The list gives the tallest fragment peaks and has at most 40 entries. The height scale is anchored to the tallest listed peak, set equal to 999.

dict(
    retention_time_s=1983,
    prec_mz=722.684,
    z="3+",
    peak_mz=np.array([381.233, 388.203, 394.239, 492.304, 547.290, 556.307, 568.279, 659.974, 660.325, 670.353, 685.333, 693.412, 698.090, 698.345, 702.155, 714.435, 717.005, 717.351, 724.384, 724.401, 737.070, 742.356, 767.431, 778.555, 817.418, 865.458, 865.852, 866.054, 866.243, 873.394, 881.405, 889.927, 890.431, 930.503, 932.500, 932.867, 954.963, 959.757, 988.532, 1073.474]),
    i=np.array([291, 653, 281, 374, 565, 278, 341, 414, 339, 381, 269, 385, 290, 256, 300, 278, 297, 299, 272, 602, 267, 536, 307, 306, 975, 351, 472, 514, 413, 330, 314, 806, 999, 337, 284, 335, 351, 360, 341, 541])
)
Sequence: KMGAPEAGMAEYLFDKHTLG - 90%
Mods: none | Calculated mass: 2165.0285 Da | Bonds covered: 8 of 19 | Measured neutral mass: 2165.030 Da | Order taken from the database: K1-A4, P5-A7, A10-E11, D15-G20
Marked peaks:
670.35: y6
817.42: y7
930.50: y8
547.29: y9^2
889.93: y16^2
388.20: b4
685.33: b7
742.36: b8
873.39: b9
1073.47: b11
881.41: y16-NH3^2
717.01: precursor-NH3^3
890.43: y16^2+i

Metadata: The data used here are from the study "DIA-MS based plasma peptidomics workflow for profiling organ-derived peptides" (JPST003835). Species of origin: Mus musculus. The study builds a DIA-MS peptidomics workflow for mouse plasma, using organ-derived peptides to make empirical spectral libraries. Peptide extracts from plasma and eleven organs were acquired by DDA and DIA, used to build libraries, and then applied to plasma DIA data. Sample details: material: kidney; extract: endogenous peptide extract. Measurement was carried out with no protease digestion. The measurements were made on timsTOF HT.